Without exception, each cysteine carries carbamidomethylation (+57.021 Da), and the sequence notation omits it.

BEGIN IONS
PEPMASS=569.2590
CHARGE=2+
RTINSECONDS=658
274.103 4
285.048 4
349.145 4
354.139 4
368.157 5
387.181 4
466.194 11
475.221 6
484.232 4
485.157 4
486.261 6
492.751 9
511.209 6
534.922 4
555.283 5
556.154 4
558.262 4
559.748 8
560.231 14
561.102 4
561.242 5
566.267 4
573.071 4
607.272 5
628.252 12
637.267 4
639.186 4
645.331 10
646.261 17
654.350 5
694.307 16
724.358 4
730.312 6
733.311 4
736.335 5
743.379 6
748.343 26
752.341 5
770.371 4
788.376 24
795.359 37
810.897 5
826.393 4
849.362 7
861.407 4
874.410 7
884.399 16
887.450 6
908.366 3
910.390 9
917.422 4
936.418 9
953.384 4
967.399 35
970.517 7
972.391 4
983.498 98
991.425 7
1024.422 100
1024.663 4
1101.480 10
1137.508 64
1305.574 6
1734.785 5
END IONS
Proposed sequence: IGGDTSDPGYR
Confidence in the match: confident
Modified residues: none; Molecular formula: C47H72N14O19; Monoisotopic mass: 1136.5098 Da; Mass error: -5.6 ppm; Matched intensity: 41%; Bonds covered: 7 of 10; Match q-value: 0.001; From protein: peptide-methionine (S)-S-oxide reductase (PDIGIT_LOCUS7755, A0A9W4UEV1); Residues: 62-72; Protein's organism: Periconia digitata; Termini: one end was not made by the enzyme; Residues whose order the peaks leave open: P8-R11
Matched peaks:
* 607.272 = y5+
* 694.307 = y6+ +S
* 795.359 = y7+ +T
* 910.390 = y8+ +D
* 967.399 = y9+ +G
* 1024.422 = y10+ +G
* 646.261 = b7+
* 475.221 = y4-NH3+
* 628.252 = b7-H2O+
* 1137.508 = precursor+
* 274.103 = GDT internal

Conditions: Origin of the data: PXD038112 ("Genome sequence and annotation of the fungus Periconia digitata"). This one is from Periconia digitata. The sample: strain: Y3 (CNCM I-4278); material: mycelium. Digested with trypsin. Run on timsTOF Pro.